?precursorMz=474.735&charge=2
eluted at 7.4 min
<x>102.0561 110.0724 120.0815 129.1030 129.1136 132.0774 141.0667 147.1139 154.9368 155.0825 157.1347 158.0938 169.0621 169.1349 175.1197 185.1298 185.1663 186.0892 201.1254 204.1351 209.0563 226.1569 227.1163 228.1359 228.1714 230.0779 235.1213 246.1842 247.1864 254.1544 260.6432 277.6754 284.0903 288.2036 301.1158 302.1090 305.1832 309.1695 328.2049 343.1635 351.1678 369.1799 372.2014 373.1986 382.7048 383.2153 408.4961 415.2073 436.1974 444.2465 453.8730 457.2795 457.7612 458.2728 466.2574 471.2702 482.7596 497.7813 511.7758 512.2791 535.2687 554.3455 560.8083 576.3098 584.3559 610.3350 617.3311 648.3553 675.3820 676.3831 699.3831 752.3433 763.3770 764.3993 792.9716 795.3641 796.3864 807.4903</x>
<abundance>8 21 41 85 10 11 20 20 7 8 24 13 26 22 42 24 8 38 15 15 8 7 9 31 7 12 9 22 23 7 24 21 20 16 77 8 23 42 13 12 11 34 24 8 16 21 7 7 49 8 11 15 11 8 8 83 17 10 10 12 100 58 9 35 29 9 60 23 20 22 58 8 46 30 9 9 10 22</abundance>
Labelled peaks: y1 (175.1197) | y3 (436.1974) | y4 (535.2687) | y5 (648.3553) | y6 (763.3770) | b2 (186.0892) | b3 (301.1158) | y3-CH4SO (372.2014) | y4-CH4SO (471.2702) | y5-CH4SO (584.3559) | y6-CH4SO (699.3831) | b2-NH3 (169.0621) | b3-NH3 (284.0903) | a2 (158.0938) | int(NDI) (343.1635) | R immonium (129.1136)
Sequences that fit:
- ANDIVNM(+15.99)R (0.99)
Calculated monoisotopic mass: 947.4495 Da
Intensity explained: 37%
Bonds covered: 5 of 7
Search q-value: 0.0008
Protein match: Cobyric acid synthase (cobQ, A0A8S0W8L8)
Residues: 357-364
Organism: Acididesulfobacillus acetoxydans

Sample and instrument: Sample: Acididesulfobacillus acetoxydans. Cells sonicated, proteins reduced, alkylated, captured by protein aggregation capture, trypsin digested, C8 cleanup; nanoLC EASY-nLC1000 C18 50 min gradient, Orbitrap Exploris 480 DDA, MaxQuant LFQ. Sample conditions: strain: DSM 29876; material: cells; medium: anoxic basal medium with glycerol and yeast extract; time: mid-exponential phase; treatment: sulfate as electron acceptor (20 mM sulfate). Proteins were proteolysed with trypsin. Fragmentation by HCD; spectra measured on Orbitrap Exploris 480.